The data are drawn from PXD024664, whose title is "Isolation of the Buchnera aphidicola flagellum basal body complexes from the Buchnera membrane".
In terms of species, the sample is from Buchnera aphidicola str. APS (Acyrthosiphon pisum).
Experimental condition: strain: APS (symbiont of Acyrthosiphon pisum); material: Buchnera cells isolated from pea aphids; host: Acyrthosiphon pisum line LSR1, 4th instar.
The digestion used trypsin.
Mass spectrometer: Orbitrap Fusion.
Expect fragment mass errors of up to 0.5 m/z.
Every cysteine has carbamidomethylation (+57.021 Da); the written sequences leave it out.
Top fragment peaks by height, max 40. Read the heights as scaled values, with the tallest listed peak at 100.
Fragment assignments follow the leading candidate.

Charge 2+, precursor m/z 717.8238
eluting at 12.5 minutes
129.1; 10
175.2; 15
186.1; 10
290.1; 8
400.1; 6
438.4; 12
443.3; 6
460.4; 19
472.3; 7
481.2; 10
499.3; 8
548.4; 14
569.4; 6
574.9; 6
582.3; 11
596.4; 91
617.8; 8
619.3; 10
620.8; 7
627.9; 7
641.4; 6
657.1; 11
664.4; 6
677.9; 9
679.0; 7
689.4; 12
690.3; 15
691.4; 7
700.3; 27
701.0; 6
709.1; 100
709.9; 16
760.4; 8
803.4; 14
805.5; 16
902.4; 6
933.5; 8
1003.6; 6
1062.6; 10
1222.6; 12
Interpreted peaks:
| m/z | ion |
|---|---|
| 175.2 | y1 |
| 443.3 | y3-NH3 |
| 460.4 | y3 or y7++ |
| 499.3 | b5-NH3 |
| 596.4 | y10++ |
| 689.4 | y5-NH3 |
| 709.1 | parent-H2O++ |
| 803.4 | y6-NH3 |
| 902.4 | y7-NH3 |
| 1003.6 | y8-NH3 |
Best match: QDGNTVNMDRER - 90%
Theoretical neutral mass: 1433.6317 Da; Backbone bonds with an ion: 2 of 11; Source protein: Flagellar basal body rod protein FlgB (flgB, P57419); Measured neutral mass: 1433.633 Da